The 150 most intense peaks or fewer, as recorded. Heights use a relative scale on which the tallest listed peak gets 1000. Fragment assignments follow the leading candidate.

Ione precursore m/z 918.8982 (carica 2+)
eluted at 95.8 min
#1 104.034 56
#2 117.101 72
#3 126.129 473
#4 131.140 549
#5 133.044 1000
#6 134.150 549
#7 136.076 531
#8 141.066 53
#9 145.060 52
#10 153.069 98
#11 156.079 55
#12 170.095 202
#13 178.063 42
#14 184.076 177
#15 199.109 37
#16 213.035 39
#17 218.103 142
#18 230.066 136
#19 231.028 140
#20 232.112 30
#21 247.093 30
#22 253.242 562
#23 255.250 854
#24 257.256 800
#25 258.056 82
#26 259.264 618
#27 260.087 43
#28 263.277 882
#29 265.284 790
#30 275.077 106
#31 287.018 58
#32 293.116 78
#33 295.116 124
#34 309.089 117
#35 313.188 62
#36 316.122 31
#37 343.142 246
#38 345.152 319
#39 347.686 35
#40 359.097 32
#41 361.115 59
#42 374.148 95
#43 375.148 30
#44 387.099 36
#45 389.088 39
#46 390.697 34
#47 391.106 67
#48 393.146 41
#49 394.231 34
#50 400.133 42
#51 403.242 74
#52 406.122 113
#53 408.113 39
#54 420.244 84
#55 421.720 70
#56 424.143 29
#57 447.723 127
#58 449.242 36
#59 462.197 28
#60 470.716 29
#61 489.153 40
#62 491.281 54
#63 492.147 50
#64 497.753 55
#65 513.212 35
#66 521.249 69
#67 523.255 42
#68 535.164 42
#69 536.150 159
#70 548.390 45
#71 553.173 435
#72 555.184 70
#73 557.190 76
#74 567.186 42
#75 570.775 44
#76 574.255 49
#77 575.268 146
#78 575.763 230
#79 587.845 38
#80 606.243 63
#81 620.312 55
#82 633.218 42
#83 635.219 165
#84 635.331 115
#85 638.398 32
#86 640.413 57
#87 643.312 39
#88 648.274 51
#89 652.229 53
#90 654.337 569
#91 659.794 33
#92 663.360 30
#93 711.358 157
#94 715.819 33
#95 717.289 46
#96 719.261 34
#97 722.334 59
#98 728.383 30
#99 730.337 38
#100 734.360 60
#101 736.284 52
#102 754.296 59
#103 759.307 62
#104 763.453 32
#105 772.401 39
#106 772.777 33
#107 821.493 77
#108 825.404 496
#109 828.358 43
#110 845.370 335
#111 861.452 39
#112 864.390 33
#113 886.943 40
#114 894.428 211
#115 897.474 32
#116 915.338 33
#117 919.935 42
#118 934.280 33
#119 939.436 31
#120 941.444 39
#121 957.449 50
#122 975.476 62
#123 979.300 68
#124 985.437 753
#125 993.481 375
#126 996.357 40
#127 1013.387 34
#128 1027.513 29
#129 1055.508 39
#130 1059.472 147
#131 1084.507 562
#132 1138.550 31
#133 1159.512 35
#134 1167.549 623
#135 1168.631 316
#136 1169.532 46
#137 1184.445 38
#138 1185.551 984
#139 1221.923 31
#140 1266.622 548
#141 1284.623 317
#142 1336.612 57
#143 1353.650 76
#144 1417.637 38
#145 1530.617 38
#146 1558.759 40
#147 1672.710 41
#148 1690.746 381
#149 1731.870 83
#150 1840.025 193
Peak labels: {"126.13": "reporter ion", "131.14": "reporter ion", "133.04": "C(cam) immonium", "134.15": "reporter ion", "136.08": "Y immonium", "374.15": "int. NC(cam)V", "375.15": "int. NC(cam)V isotope", "393.15": "y3", "406.12": "int. C(cam)NM", "420.24": "b1", "491.28": "b2", "535.16": "y4-H2O", "536.15": "y4-NH3", "553.17": "y4", "635.22": "y5-NH3", "654.34": "b3", "711.36": "b4", "825.40": "b5", "985.44": "b6", "1084.51": "b7", "1167.55": "b8-H2O", "1185.55": "b8", "1266.62": "b9-H2O", "1284.62": "b9", "1672.71": "b12-NH3"}
Shortlist:
  (tmtpro)-DAYGNC(cam)VTVC(cam)NME (prob. 99%)
Chemical formula: C68[13C]7H118N18[15N]2O27S3
Monoisotopic mass: 1835.7813 Da
Precursor error: +0.3 ppm
Bond coverage: 10 of 12
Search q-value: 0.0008
Residues whose order the peaks leave open: N11-E13

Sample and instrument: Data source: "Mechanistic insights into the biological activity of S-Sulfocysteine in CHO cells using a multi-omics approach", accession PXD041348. The material is from Cricetulus griseus. The study examines how S-sulfocysteine, a cysteine derivative used in feeds, is taken up and metabolized by antibody-producing CHO-K1 GS cells during a fed-batch process. Cells fed cysteine or S-sulfocysteine were sampled over culture days for metabolomics and TMT-based proteomics. These runs are high-pH fractions of one TMT-multiplexed day-10 proteome sample. Conditions of this sample: run type: fraction series; strain: CHO-K1 GS; material: cells; extract: tryptic peptides, high pH reversed-phase fraction; fraction: fraction 1. The proteins were cleaved with trypsin. Spectra were acquired on timsTOF Pro.